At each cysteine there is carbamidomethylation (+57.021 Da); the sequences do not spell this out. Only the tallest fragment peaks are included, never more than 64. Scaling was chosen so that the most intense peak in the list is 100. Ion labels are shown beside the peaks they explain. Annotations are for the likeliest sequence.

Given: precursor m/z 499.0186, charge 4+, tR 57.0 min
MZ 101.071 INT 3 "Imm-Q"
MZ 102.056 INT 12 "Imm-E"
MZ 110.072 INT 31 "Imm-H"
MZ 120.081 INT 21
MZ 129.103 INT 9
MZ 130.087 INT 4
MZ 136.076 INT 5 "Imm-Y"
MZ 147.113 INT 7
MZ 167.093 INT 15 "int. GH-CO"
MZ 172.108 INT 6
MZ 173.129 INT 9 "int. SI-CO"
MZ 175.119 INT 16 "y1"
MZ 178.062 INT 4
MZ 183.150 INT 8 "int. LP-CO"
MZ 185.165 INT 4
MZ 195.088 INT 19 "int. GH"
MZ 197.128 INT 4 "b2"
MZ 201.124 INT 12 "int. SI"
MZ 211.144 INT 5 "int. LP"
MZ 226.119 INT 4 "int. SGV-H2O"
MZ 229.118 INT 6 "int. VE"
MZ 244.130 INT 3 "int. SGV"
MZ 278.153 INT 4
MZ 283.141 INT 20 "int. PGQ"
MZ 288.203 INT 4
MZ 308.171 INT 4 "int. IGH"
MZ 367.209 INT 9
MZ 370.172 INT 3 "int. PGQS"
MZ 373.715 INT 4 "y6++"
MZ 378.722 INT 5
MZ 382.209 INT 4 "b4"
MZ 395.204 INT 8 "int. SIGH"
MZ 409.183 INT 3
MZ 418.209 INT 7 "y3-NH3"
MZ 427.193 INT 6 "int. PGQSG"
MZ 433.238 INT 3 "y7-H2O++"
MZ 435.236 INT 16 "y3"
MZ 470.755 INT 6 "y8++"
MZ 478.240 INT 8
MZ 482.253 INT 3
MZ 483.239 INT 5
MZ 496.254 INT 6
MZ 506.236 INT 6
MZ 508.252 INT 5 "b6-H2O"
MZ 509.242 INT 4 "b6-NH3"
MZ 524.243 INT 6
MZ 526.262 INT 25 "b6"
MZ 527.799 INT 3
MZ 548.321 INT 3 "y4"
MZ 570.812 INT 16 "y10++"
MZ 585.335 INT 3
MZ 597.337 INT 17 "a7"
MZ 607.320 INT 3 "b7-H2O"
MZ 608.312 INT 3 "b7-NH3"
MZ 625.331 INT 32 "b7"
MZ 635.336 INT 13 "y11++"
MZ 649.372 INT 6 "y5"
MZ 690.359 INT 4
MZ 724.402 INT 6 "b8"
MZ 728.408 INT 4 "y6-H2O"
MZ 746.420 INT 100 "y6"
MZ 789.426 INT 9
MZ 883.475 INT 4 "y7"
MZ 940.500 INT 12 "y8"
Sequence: VPGQSGVVESIGHPTLPYR
Estimated confidence: 0.99
Monoisotopic mass: 1992.0429 Da; Precursor error: +1.2 ppm; Backbone bonds with an ion: 13 of 18; Protein: Cubilin (CUBN, O60494); Protein positions: 2340-2358

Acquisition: Sample from Homo sapiens. Conditions of this sample: material: kidney tissue; method: LC-MS/MS, Q Exactive HF. Proteins were digested with trypsin. Fragmentation used: HCD.